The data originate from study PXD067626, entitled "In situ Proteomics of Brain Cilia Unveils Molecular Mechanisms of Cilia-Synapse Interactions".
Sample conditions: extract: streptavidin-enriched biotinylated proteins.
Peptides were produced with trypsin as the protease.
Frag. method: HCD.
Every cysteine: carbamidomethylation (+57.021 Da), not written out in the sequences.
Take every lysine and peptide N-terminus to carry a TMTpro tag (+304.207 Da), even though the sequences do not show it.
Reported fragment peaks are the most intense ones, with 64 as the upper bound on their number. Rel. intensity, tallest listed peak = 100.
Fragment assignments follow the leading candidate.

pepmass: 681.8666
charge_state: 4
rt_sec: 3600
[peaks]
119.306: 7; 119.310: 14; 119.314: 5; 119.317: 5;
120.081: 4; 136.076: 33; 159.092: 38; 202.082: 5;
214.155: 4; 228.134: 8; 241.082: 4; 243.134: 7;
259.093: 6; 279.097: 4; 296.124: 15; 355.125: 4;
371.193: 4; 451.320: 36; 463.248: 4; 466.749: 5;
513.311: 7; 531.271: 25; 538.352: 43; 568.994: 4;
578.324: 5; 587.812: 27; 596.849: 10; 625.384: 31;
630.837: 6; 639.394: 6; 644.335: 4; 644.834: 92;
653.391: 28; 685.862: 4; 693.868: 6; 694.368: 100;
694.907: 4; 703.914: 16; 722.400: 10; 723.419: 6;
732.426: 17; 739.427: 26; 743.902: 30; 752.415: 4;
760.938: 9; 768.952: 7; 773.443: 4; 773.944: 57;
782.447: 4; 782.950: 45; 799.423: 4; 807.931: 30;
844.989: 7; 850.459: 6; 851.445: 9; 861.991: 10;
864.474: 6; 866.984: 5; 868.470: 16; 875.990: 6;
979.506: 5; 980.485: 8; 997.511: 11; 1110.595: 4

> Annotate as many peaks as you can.
451.320 y1 | 538.352 y2 | 625.384 y3 | 739.427 y4 | 868.470 y5 | 997.511 y6 | 1110.595 y7 | 513.311 b2 | 466.749 b6++ | 531.271 b7++ | 587.812 b8++ | 644.834 b9++ | 694.368 b10++ | 743.902 b11++ | 807.931 b12++ | 864.474 b13++ | 722.400 y4-NH3 | 850.459 y5-H2O | 851.445 y5-NH3 | 979.506 y6-H2O | 980.485 y6-NH3 | 685.862 b10-NH3++ | 799.423 b12-NH3++ | 202.082 NS internal | 228.134 LN internal | 241.082 EE-H2O internal | 243.134 EL internal | 259.093 EE internal | 371.193 QEL internal | 120.081 imm(F)

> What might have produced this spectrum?
AHFSGQELNVVQIEENSSK, confident